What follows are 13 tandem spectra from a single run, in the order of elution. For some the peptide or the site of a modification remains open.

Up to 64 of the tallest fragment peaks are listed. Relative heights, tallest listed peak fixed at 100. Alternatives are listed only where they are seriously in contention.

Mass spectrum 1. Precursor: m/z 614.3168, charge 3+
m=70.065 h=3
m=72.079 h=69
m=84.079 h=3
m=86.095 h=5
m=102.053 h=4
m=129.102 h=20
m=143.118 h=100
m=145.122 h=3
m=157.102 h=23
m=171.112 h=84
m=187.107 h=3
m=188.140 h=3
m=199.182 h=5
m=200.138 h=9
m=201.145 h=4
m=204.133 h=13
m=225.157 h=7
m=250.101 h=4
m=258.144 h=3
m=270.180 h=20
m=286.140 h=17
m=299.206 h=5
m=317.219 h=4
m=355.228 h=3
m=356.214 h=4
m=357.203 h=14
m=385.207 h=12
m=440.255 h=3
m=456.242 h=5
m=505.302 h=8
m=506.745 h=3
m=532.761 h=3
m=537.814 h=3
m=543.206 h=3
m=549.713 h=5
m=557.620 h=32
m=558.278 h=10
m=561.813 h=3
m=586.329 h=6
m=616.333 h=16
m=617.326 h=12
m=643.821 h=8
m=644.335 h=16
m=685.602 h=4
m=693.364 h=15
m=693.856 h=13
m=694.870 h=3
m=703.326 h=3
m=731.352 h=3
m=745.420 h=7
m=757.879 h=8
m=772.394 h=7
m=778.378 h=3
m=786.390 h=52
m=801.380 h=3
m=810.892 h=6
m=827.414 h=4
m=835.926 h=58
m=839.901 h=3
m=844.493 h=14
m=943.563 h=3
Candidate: AVVGEVSNSEHNLTSLGK
Confidence in the match: 0.90
Molecular formula: C77H129N23O29
Bonds covered: 8 of 17
Observed mass: 1839.929 Da
Marked peaks: immonium V at 72.08; immonium L/I at 86.10; y(1)-H2O+ at 129.10; a(2)+ at 143.12; b(2)+ at 171.11; y(2)-NH3+ at 187.11; y(2)+ at 204.13; SLG internal at 258.14; b(3)+ at 270.18; VGE internal at 286.14; y(3)-H2O+ at 299.21; y(3)+ at 317.22; VVGE internal at 385.21; b(5)+ at 456.24; y(5)+ at 505.30; y(16)+++ at 557.62; y(12)++ at 643.82; y(13)++ at 693.36; y(14)++ at 757.88; y(15)++ at 786.39; b(16)-NH3++ at 810.89; y(16)-NH3++ at 827.41; y(16)++ at 835.93

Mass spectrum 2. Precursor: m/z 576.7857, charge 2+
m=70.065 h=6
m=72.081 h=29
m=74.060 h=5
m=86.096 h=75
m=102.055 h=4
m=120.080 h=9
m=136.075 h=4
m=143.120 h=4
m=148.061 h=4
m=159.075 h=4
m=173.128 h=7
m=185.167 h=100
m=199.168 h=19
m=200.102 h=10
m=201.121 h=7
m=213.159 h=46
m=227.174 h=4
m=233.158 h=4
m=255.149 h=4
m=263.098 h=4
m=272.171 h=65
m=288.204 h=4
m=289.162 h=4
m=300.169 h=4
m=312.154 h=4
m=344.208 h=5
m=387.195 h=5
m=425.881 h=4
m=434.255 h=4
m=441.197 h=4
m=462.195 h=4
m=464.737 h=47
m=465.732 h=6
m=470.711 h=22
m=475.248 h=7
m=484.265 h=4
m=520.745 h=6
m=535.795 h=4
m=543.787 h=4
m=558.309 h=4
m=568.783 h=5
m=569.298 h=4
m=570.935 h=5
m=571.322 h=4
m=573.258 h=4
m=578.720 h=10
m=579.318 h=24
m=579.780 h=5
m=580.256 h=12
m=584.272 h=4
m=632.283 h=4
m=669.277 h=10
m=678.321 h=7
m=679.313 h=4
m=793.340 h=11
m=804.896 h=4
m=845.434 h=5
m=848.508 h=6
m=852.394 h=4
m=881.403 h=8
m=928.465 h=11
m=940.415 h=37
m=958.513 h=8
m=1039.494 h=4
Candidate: LVYDDWVSR
Confidence in the match: 0.65
Observed mass: 1151.557 Da
Marked peaks: immonium V at 72.08; immonium L/I at 86.10; immonium Y at 136.08; a(2)+ at 185.17; b(2)+ at 213.16; y(7)-NH3++ at 462.20; y(7)++ at 470.71; y(7)+ at 940.42; y(8)+ at 1039.49

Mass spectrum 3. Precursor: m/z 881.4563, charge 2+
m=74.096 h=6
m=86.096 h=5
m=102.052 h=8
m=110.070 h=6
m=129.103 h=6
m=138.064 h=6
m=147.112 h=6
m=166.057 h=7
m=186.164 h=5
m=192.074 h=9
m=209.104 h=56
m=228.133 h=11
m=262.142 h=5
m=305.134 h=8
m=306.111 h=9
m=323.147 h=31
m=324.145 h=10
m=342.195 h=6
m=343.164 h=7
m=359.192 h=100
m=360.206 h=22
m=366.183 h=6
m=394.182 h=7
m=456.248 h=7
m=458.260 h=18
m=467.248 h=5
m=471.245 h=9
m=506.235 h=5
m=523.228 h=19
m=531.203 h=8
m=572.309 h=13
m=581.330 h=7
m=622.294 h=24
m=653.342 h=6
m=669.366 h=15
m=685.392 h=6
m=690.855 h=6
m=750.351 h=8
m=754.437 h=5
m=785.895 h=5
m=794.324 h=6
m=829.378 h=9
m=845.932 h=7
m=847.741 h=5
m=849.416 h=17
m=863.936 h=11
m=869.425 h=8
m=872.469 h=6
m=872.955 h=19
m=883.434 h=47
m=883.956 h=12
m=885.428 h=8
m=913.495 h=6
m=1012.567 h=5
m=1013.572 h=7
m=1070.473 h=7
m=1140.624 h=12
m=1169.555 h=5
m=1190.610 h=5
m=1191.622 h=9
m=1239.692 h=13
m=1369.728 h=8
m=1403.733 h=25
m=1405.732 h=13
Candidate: AHNAEVQVDLINVPDK
Confidence in the match: 0.99
Molecular formula: C76H124N22O26
Bonds covered: 14 of 15
Observed mass: 1760.898 Da
Marked peaks: immonium L/I at 86.10; immonium H at 110.07; y(1)-H2O+ at 129.10; y(1)+ at 147.11; b(2)+ at 209.10; VQ internal at 228.13; y(2)+ at 262.14; b(3)-H2O+ at 305.13; b(3)+ at 323.15; y(3)+ at 359.19; b(4)+ at 394.18; EVQV internal at 456.25; y(4)+ at 458.26; b(5)+ at 523.23; y(5)+ at 572.31; b(6)+ at 622.29; y(6)+ at 685.39; b(7)+ at 750.35; y(15)++ at 845.93; b(8)+ at 849.42; parent-H2O++ at 872.47; parent-NH3++ at 872.96; y(8)+ at 913.50; y(9)+ at 1012.57; y(10)+ at 1140.62; b(11)+ at 1190.61; y(11)+ at 1239.69; b(13)+ at 1403.73

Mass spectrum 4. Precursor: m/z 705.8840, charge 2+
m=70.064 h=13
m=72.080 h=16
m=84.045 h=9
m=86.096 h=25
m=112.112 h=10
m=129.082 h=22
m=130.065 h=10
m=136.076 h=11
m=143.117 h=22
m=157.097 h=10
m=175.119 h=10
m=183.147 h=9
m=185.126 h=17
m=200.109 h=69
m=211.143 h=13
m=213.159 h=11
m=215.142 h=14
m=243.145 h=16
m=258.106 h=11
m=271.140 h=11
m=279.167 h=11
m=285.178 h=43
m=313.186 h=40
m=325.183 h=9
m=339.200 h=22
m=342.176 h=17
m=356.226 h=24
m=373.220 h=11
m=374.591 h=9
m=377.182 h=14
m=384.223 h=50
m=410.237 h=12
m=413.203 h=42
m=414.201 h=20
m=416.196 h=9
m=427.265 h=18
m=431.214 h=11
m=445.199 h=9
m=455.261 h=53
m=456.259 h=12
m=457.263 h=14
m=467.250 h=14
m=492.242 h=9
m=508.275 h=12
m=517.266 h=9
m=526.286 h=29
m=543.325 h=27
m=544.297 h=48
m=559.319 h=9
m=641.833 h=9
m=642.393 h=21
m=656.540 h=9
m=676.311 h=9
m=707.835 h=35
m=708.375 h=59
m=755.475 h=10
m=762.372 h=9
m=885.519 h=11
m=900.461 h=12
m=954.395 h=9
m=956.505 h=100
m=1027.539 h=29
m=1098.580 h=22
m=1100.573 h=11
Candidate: AGALAAPVDIVEER
Confidence in the match: 0.90
Molecular formula: C61H103N17O21
Bonds covered: 4 of 13
Observed mass: 1409.753 Da
Marked peaks: immonium P at 70.06; immonium V at 72.08; immonium E-H2O at 84.05; immonium L/I at 86.10; y(1)+ at 175.12; b(4)+ at 313.19; AAPV internal at 339.20; b(5)+ at 384.22; a(6)+ at 427.27; b(6)+ at 455.26; y(8)+ at 956.51; y(9)+ at 1027.54; y(10)+ at 1098.58

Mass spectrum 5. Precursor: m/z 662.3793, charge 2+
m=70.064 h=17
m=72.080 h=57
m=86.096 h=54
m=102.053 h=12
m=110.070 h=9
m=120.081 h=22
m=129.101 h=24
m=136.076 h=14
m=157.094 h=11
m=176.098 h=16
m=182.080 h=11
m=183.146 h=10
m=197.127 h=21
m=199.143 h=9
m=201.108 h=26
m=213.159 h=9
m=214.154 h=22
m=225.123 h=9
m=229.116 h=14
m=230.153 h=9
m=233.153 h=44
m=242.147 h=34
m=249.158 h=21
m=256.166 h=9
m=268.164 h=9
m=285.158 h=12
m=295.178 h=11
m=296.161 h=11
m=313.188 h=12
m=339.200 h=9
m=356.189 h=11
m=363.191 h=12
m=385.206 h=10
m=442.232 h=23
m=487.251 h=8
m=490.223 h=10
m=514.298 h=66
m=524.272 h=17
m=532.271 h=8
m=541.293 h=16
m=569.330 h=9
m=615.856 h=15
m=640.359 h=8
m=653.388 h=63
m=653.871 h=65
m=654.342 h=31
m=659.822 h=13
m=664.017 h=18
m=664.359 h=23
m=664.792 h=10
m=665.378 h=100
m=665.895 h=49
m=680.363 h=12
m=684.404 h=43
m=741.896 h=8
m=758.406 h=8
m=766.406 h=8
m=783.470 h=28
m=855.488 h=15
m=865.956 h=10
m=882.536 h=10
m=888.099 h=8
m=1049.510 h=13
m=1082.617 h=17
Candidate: QLAEVVGIPLER
Confidence in the match: 0.99
Molecular formula: C59H102N16O18
Bonds covered: 6 of 11
Observed mass: 1322.744 Da
Marked peaks: immonium P at 70.06; immonium V at 72.08; immonium L/I at 86.10; immonium E at 102.05; VV internal at 199.14; a(2)+ at 214.15; b(2)-NH3+ at 225.12; EV internal at 229.12; b(2)+ at 242.15; VVG internal at 256.17; GIP internal at 268.16; b(3)-H2O+ at 295.18; b(3)-NH3+ at 296.16; b(3)+ at 313.19; EVVG internal at 385.21; b(4)+ at 442.23; y(4)+ at 514.30; b(5)-NH3+ at 524.27; b(5)+ at 541.29; b(6)+ at 640.36; parent-H2O++ at 653.39; parent-NH3++ at 653.87; b(7)-NH3+ at 680.36; y(6)+ at 684.40; y(7)+ at 783.47; y(8)+ at 882.54; y(10)+ at 1082.62

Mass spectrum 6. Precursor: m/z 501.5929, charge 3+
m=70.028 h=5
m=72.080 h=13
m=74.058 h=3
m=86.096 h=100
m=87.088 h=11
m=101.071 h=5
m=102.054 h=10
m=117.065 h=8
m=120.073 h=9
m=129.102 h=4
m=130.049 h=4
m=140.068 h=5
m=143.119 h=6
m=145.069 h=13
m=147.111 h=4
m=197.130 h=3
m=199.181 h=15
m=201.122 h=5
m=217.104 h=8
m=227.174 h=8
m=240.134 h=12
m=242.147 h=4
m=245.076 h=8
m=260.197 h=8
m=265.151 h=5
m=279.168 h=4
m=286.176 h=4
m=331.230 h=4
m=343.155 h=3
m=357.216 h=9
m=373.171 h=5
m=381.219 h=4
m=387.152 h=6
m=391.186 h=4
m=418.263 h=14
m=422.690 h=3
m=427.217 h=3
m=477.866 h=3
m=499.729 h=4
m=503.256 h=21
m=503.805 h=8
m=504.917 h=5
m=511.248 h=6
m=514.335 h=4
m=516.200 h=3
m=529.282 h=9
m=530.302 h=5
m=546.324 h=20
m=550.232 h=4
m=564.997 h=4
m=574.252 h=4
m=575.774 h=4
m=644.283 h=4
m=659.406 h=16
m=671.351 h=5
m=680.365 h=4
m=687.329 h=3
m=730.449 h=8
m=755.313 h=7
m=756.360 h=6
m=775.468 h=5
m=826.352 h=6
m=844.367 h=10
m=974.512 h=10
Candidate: GSLDGVDEALQSALK
Confidence in the match: 0.99
Molecular formula: C63H107N17O25
Bonds covered: 10 of 14
Observed mass: 1501.757 Da
Marked peaks: immonium V at 72.08; immonium L/I at 86.10; immonium Q at 101.07; immonium E at 102.05; a(2)+ at 117.07; y(1)-H2O+ at 129.10; y(1)+ at 147.11; y(4)-NH3++ at 201.12; b(3)-H2O+ at 240.13; LQ internal at 242.15; DE internal at 245.08; y(2)+ at 260.20; y(5)-NH3++ at 265.15; y(3)+ at 331.23; y(7)-NH3++ at 357.22; b(4)+ at 373.17; DGVD internal at 387.15; y(4)+ at 418.26; b(6)-H2O+ at 511.25; y(5)+ at 546.32; b(7)+ at 644.28; y(6)+ at 659.41; y(13)-NH3++ at 671.35; y(7)+ at 730.45; b(8)-H2O+ at 755.31; b(9)-H2O+ at 826.35; b(9)+ at 844.37; y(9)+ at 974.51

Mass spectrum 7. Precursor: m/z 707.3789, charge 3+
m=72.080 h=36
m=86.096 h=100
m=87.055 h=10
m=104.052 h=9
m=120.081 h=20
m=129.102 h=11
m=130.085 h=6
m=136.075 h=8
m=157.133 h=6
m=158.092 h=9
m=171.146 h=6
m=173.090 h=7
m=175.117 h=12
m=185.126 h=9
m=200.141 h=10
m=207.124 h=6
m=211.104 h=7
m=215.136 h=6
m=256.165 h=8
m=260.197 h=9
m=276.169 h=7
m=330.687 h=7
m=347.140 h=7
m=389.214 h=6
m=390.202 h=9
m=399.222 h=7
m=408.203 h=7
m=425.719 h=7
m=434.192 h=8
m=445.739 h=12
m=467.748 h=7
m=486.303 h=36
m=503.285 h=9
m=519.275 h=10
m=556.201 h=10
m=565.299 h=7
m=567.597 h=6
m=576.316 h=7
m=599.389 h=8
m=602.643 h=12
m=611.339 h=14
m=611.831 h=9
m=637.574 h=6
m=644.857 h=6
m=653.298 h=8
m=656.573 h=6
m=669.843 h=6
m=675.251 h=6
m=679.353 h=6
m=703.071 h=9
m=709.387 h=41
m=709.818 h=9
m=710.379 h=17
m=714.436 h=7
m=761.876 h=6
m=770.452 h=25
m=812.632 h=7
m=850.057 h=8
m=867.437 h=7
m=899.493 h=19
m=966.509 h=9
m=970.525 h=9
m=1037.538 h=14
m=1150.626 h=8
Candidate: AFLPHAETVALAEGNLPLTR
Confidence in the match: 0.90
Molecular formula: C96H154N26O28
Bonds covered: 10 of 19
Observed mass: 2119.115 Da
Marked peaks: immonium V at 72.08; immonium L/I at 86.10; immonium N at 87.06; immonium F at 120.08; y(1)-NH3+ at 158.09; y(1)+ at 175.12; ALA internal at 256.17; y(2)+ at 276.17; y(4)+ at 486.30; b(10)++ at 519.28; y(5)+ at 599.39; b(12)++ at 611.34; y(7)+ at 770.45; b(8)+ at 867.44; y(8)+ at 899.49; b(9)+ at 966.51; y(9)+ at 970.53; b(10)+ at 1037.54; b(11)+ at 1150.63

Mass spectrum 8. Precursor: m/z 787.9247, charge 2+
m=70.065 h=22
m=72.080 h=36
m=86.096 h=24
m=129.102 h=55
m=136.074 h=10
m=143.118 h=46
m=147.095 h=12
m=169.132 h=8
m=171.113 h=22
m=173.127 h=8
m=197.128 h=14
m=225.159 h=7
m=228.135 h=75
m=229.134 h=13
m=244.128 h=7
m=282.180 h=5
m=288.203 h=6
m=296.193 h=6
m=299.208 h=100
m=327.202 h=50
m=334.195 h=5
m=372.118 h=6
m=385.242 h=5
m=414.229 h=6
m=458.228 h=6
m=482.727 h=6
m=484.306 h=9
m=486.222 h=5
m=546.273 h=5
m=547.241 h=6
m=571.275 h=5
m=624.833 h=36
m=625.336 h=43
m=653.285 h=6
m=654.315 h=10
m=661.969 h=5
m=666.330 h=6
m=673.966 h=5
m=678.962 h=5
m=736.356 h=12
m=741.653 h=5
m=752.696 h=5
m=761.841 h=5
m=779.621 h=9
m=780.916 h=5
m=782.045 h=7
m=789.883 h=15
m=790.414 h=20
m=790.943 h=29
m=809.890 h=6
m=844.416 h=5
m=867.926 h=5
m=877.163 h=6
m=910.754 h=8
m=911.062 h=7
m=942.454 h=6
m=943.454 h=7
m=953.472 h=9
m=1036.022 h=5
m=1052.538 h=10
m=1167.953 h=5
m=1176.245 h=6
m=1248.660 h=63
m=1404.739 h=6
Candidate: GIGVPVVTNYEIWK
Confidence in the match: 0.90
Molecular formula: C75H115N17O20
Bonds covered: 5 of 13
Observed mass: 1573.835 Da
Marked peaks: immonium P at 70.07; immonium V at 72.08; immonium L/I at 86.10; y(1)-H2O+ at 129.10; immonium Y at 136.07; a(2)+ at 143.12; VP-CO internal at 169.13; b(2)+ at 171.11; VP internal at 197.13; b(3)+ at 228.14; a(4)+ at 299.21; b(4)+ at 327.20; y(10)++ at 624.83; y(10)++ iso1 at 625.34; y(7)+ at 953.47; y(8)+ at 1052.54; y(10)+ at 1248.66; y(12)+ at 1404.74

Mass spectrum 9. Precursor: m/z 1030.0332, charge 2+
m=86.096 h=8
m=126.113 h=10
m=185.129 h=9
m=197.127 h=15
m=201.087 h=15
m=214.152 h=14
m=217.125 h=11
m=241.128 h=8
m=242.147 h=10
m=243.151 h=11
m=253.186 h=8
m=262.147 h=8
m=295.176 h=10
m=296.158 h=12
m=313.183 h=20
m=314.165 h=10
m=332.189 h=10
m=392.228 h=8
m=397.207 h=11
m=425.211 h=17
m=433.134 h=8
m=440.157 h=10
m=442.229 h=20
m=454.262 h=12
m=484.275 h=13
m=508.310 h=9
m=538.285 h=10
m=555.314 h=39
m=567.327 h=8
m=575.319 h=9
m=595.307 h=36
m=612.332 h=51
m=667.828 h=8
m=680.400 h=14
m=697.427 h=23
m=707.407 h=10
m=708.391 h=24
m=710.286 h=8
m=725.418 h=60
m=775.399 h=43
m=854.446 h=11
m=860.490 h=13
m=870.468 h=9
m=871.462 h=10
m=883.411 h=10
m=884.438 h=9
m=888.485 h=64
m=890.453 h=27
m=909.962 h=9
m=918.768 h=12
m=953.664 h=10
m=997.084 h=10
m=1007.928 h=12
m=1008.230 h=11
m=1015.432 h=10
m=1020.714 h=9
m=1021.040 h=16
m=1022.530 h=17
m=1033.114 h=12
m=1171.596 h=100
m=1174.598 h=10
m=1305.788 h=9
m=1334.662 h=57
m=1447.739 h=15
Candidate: QIAELGIYPAIDPLDSTSR
Confidence in the match: 0.99
Molecular formula: C91H147N23O31
Bonds covered: 9 of 18
Observed mass: 2058.052 Da
Marked peaks: immonium L/I at 86.10; IA internal at 185.13; AE internal at 201.09; a(2)+ at 214.15; b(2)+ at 242.15; y(2)+ at 262.15; b(3)-H2O+ at 295.18; b(3)-NH3+ at 296.16; b(3)+ at 313.18; PAID internal at 397.21; b(4)-NH3+ at 425.21; b(4)+ at 442.23; b(5)-NH3+ at 538.29; b(5)+ at 555.31; b(6)-NH3+ at 595.31; b(6)+ at 612.33; y(12)++ at 667.83; a(7)+ at 697.43; b(7)-H2O+ at 707.41; b(7)-NH3+ at 708.39; b(7)+ at 725.42; y(7)+ at 775.40; a(8)+ at 860.49; b(8)-H2O+ at 870.47; b(8)-NH3+ at 871.46; b(8)+ at 888.49; parent-H2O++ at 1021.04; y(11)+ at 1171.60; y(12)+ at 1334.66; y(13)+ at 1447.74

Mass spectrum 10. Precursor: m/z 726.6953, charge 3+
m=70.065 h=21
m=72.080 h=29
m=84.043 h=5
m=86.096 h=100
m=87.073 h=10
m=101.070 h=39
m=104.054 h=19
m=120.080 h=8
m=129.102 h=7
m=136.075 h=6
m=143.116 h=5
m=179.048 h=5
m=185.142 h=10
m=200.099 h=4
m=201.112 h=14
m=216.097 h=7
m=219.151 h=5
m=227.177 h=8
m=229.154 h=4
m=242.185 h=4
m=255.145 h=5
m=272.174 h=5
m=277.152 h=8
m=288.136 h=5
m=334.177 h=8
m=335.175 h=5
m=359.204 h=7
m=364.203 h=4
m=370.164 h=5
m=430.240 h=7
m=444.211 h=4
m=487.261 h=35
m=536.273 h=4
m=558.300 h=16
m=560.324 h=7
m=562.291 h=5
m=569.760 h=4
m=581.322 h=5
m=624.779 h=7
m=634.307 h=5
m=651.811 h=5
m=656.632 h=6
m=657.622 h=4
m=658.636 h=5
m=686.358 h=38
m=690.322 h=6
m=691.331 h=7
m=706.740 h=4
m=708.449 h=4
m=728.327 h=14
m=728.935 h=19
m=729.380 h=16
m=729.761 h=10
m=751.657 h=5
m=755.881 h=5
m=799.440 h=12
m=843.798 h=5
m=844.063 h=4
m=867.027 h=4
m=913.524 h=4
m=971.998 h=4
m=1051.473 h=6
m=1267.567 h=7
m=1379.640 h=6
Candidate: YGIGLSDVDMSQLIQAGASPR
Confidence in the match: 0.90
Molecular formula: C93H152N26O32S
Bonds covered: 9 of 20
Observed mass: 2177.064 Da
Marked peaks: immonium P at 70.07; immonium V at 72.08; immonium L/I at 86.10; immonium Q at 101.07; immonium M at 104.05; immonium Y at 136.08; SQ internal at 216.10; LI internal at 227.18; y(2)-NH3+ at 255.15; y(2)+ at 272.17; b(3)+ at 334.18; y(7)-NH3++ at 335.18; y(3)+ at 359.20; y(4)+ at 430.24; y(5)+ at 487.26; y(6)+ at 558.30; y(7)+ at 686.36; y(8)+ at 799.44; b(10)+ at 1051.47; b(13)+ at 1379.64

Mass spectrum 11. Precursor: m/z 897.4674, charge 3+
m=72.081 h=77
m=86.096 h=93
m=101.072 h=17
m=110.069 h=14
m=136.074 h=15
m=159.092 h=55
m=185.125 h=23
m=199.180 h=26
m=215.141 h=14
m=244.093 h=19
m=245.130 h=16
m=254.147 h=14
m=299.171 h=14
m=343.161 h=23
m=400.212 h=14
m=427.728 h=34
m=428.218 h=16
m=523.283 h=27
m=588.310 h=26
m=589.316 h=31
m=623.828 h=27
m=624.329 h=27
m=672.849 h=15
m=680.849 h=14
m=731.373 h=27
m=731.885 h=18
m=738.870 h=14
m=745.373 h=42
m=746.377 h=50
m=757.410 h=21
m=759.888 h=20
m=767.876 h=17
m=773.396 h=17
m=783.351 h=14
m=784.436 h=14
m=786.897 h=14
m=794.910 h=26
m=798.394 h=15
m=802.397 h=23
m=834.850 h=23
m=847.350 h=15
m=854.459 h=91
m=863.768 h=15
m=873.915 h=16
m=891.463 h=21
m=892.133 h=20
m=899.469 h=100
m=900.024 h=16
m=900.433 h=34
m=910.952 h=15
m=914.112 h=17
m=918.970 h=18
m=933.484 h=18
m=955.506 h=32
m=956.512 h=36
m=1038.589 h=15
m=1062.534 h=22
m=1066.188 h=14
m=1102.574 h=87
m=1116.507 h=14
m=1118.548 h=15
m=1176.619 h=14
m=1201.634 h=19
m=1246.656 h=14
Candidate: WAIHPSQIELANEVFTPPAAEIEK
Confidence in the match: 0.90
Molecular formula: C124H188N30O37
Bonds covered: 11 of 23
Observed mass: 2689.380 Da
Marked peaks: immonium V at 72.08; immonium L/I at 86.10; immonium Q at 101.07; immonium H at 110.07; immonium W at 159.09; NE internal at 244.09; LAN internal at 299.17; NEV internal at 343.16; y(8)++ at 427.73; b(10)++ at 588.31; y(5)+ at 589.32; b(11)++ at 623.83; b(11)++ iso1 at 624.33; b(12)++ at 680.85; b(13)++ at 745.37; y(7)+ at 757.41; b(14)++ at 794.91; b(7)-H2O+ at 802.40; y(8)+ at 854.46; parent-H2O+++ at 891.46; b(16)++ at 918.97; b(8)+ at 933.48; y(9)+ at 955.51; y(9)+ iso1 at 956.51; b(9)+ at 1062.53; y(10)+ at 1102.57; y(11)+ at 1201.63; b(11)+ at 1246.66

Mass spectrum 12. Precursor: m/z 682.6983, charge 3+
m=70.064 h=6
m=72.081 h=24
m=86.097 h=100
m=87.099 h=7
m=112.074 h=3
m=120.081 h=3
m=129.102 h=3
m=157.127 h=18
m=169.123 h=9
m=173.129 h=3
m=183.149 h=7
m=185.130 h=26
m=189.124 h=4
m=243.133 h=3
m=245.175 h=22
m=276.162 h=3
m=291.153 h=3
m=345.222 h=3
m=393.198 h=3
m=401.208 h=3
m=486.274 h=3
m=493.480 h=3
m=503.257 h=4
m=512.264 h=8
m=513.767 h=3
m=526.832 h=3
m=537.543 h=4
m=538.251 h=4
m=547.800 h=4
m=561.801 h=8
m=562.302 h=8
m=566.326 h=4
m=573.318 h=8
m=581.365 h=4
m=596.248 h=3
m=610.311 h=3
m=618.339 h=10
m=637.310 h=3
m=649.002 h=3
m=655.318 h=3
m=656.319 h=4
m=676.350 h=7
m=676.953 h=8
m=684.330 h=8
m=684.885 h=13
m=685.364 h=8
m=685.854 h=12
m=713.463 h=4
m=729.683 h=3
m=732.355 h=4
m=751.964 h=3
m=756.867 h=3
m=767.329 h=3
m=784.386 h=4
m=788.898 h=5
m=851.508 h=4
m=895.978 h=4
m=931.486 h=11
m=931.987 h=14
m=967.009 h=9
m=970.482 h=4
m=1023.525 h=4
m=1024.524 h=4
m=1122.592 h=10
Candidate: LAATILHDQLSVFVDFEK
Confidence in the match: 0.99
Molecular formula: C95H148N22O28
Bonds covered: 9 of 17
Observed mass: 2045.073 Da
Marked peaks: immonium V at 72.08; immonium L/I at 86.10; immonium L/I iso1 at 87.10; immonium F at 120.08; y(1)-H2O+ at 129.10; b(2)+ at 185.13; y(4)+ at 538.25; b(11)-H2O++ at 573.32; y(5)+ at 637.31; y(11)-NH3++ at 655.32; y(12)++ at 732.36; y(6)+ at 784.39; y(13)++ at 788.90; y(15)++ at 895.98; y(16)++ at 931.49; y(16)++ iso1 at 931.99; y(17)++ at 967.01; y(8)+ at 970.48

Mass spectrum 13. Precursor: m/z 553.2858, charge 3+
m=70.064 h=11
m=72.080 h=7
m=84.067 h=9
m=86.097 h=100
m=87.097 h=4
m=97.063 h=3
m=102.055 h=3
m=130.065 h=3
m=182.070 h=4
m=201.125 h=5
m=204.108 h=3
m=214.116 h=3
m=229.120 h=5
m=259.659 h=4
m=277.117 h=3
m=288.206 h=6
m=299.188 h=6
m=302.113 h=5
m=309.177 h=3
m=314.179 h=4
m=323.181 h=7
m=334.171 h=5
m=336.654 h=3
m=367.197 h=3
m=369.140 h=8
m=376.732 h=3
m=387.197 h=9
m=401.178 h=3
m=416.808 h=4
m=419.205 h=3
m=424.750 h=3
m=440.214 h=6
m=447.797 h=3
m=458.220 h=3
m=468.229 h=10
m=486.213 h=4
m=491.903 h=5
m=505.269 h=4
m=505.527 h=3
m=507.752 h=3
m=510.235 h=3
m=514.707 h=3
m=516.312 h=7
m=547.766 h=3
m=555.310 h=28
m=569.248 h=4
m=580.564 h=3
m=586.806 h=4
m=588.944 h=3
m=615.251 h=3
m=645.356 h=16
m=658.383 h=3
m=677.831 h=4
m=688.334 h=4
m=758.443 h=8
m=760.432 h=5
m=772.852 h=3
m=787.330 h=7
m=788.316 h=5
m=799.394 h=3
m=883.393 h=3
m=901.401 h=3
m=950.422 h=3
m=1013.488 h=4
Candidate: EGAEVWDILEEVIR
Confidence in the match: 0.90
Molecular formula: C74H116N18O25
Bonds covered: 6 of 13
Observed mass: 1656.836 Da
Marked peaks: immonium V at 72.08; immonium L/I at 86.10; a(1)+ at 102.06; EV-CO internal at 201.13; EV internal at 229.12; y(2)+ at 288.21; WD internal at 302.11; y(5)-H2O++ at 314.18; y(5)++ at 323.18; b(4)-H2O+ at 369.14; VWD internal at 401.18; b(5)+ at 486.21; y(4)+ at 516.31; y(5)+ at 645.36; y(6)+ at 758.44; b(7)+ at 787.33; b(9)+ at 1013.49

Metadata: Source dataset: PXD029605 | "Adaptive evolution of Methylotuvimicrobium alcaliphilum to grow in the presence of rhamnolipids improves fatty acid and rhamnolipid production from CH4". The sample was obtained from Methylotuvimicrobium alcaliphilum 20Z. The protease here was trypsin. Acquisition instrument: 6550 iFunnel Q-TOF LC/MS.